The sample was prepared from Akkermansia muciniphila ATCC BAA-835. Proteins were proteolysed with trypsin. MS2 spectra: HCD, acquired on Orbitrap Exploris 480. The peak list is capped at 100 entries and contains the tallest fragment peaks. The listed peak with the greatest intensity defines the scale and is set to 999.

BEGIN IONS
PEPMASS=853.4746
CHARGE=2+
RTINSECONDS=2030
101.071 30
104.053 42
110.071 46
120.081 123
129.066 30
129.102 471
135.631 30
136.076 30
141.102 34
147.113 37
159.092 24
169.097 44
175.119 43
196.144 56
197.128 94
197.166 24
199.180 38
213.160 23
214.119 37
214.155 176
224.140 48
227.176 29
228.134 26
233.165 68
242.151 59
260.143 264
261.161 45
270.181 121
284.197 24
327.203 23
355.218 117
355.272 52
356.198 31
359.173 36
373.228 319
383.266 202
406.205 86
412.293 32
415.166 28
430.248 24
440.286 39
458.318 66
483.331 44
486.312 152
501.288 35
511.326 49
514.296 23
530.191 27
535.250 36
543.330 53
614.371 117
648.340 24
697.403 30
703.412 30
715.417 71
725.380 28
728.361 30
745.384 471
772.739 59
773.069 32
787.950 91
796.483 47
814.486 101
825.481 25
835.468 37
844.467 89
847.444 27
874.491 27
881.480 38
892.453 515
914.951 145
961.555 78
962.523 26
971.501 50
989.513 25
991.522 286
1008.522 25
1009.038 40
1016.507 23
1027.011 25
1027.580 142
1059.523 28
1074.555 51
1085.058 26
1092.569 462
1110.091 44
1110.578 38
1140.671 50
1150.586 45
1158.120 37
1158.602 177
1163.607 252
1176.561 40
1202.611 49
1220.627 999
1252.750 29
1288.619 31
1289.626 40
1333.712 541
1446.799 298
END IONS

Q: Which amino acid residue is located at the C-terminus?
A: R = arginine.

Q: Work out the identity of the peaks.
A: {"175.119": "y(1)", "406.205": "y(4)", "535.250": "y(5)", "745.384": "y(7)", "892.453": "y(8)", "991.522": "y(9)", "1092.569": "y(10)", "1163.607": "y(11)", "1220.627": "y(12)", "1333.712": "y(13)", "1446.799": "y(14)", "787.950": "y(15) 2+", "260.143": "b(2)", "373.228": "b(3)", "486.312": "b(4)", "543.330": "b(5)", "614.371": "b(6)", "715.417": "b(7)", "814.486": "b(8)", "961.555": "b(9)", "728.361": "y(7)-NH3", "1074.555": "y(10)-H2O", "1202.611": "y(12)-H2O", "355.218": "b(3)-H2O", "356.198": "b(3)-NH3", "697.403": "b(7)-H2O", "796.483": "b(8)-H2O", "458.318": "a(4)", "844.467": "precursor-H2O 2+", "101.071": "GA-CO internal", "129.066": "GA internal", "199.180": "LL-CO internal", "227.176": "LL internal", "242.151": "LGA internal", "284.197": "LLG internal", "355.272": "KLL internal", "412.293": "KLLG internal", "104.053": "immonium M", "120.081": "immonium F"}

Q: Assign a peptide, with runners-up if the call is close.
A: MKLLGATVFPIESGSR
Confidence in the match: 90%

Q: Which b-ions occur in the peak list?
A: b2, b3, b4, b5, b6, b7, b8 and b9.

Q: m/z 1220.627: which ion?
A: At m/z 1220.627 the ion is y(12), which denotes the last 12 residues (GATVFPIESGSR), charge 1+.

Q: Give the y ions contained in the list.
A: y1, y4, y5, y7, y8, y9, y10, y11, y12, y13, y14 and y15.

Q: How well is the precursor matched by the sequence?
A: By calculation the m/z is 853.4689, which means an error of +6.7 ppm.